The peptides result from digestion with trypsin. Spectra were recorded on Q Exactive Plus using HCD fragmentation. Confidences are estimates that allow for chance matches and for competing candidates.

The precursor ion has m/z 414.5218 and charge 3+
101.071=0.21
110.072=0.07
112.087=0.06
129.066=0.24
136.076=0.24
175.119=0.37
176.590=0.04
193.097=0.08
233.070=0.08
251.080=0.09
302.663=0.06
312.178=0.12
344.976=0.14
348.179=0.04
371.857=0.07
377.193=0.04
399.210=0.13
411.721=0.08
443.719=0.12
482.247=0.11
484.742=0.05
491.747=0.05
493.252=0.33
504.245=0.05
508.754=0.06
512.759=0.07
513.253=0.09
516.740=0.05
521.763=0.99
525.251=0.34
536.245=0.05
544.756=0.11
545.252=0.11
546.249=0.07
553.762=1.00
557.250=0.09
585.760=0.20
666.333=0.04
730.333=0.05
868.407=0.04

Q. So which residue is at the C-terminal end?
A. R, arginine.

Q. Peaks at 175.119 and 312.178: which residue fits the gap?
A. Observed difference: 137.059. Matching residue: histidine (H). Residue mass: 137.059.

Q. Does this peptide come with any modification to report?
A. Yes, list oxidation on M6 and oxidation on M7.

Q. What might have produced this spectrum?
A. AGYRTM[Oxidation]M[Oxidation]SHR - very strong, 99%

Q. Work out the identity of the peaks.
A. 101.071 = a2, 110.072 = imm H, 112.087 = imm R-NH3, 129.066 = b2, 136.076 = imm Y, 175.119 = y1, 312.178 = y2, 377.193 = internal-GYR, 399.210 = y3, 482.247 = y4-CH4SO, 525.251 = y8-CH4SO^2, 546.249 = y4, 553.762 = y9-CH4SO^2, 557.250 = y8^2, 585.760 = y9^2, 730.333 = y6-CH4SO

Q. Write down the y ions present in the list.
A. y1, y2, y3, y4, y8 and y9.

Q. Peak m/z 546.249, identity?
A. Peak at m/z 546.249, assigned y4: the last 4 residues (MSHR), charge 1+.

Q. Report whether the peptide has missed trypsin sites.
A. 1 left uncut: after R4.

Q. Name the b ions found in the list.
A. b2.